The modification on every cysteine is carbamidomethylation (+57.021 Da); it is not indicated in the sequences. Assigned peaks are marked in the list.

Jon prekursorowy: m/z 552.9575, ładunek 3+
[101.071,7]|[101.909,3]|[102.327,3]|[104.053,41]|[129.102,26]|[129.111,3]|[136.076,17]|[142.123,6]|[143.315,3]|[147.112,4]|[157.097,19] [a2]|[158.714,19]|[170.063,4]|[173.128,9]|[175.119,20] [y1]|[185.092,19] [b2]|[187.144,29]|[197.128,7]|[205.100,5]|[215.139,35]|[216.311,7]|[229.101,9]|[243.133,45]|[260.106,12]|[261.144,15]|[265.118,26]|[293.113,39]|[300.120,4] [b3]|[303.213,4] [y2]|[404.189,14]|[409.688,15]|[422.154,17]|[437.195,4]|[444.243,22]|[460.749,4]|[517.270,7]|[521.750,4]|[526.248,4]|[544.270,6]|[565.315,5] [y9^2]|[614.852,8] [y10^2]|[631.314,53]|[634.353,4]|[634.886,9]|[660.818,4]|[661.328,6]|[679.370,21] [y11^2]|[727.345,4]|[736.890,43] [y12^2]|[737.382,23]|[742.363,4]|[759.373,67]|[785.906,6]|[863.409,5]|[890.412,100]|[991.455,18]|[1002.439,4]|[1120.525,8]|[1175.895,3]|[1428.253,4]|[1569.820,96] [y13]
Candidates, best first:
1. SPDEVLREGELEKR | almost certain, 99%
Chemical formula: C69H117N21O26; Monoisotopic mass: 1655.8479 Da; Mass error: +1.7 ppm; Matched intensity: 23%; Taxon: Homo sapiens; Neutral mass: 1655.851 Da

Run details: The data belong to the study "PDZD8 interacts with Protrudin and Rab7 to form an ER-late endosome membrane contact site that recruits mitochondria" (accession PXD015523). The sample comes from Homo sapiens. Recorded for this sample: strain: HCT116; material: cells; treatment: DSP crosslinking; extract: immunoprecipitation, on-bead tryptic digest. Peptides were generated by digestion with trypsin. Which instrument? Q Exactive Plus. Charge deconvolution was applied to those fragments whose charge was readable.